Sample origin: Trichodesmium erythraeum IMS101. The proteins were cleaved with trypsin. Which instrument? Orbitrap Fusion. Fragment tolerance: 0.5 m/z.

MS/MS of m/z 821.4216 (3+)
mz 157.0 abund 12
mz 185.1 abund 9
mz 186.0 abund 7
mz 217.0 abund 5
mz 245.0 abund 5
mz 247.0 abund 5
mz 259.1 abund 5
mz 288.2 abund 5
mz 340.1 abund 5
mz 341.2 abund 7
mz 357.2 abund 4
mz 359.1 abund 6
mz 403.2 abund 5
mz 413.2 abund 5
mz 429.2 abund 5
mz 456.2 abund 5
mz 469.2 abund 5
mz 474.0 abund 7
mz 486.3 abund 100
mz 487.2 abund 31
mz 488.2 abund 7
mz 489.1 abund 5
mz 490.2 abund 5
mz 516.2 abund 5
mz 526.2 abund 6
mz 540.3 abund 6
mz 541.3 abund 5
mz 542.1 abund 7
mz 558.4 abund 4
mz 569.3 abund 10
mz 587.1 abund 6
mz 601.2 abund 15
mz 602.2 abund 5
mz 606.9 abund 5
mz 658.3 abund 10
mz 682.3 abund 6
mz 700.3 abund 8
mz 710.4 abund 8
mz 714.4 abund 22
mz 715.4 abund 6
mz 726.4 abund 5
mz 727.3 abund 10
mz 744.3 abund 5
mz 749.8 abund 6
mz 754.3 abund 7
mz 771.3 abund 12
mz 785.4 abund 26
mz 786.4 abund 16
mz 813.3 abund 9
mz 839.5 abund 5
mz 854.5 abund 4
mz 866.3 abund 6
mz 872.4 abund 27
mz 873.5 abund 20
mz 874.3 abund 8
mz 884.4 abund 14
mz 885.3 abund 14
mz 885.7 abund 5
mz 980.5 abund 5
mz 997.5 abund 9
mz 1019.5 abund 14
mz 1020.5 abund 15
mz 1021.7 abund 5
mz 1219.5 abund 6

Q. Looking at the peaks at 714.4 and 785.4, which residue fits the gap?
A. Difference 71.0, in line with alanine (A) (residue mass 71.0).

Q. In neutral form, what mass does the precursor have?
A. Take the m/z, subtract 1.00728, multiply what remains by 3, and you get 2461.243 Da.

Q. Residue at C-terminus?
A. Arginine, written R.

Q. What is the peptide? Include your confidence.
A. ALATDADILLMDEAFSALDPLTR - very high, 99%

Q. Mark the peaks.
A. a2 or y1-H2O at 157.0, b2 at 185.1, y2-NH3 at 259.1, b4 at 357.2, y4-NH3 at 469.2, y4 at 486.3, y4 iso1 at 487.2, y5 at 601.2, y5 iso1 at 602.2, b7 at 658.3, y6 at 714.4, y6 iso1 at 715.4, b8 at 771.3, y7 at 785.4, y7 iso1 at 786.4, b16++ at 839.5, y8 at 872.4, b9 at 884.4, b10 at 997.5, y9 at 1019.5, y11 at 1219.5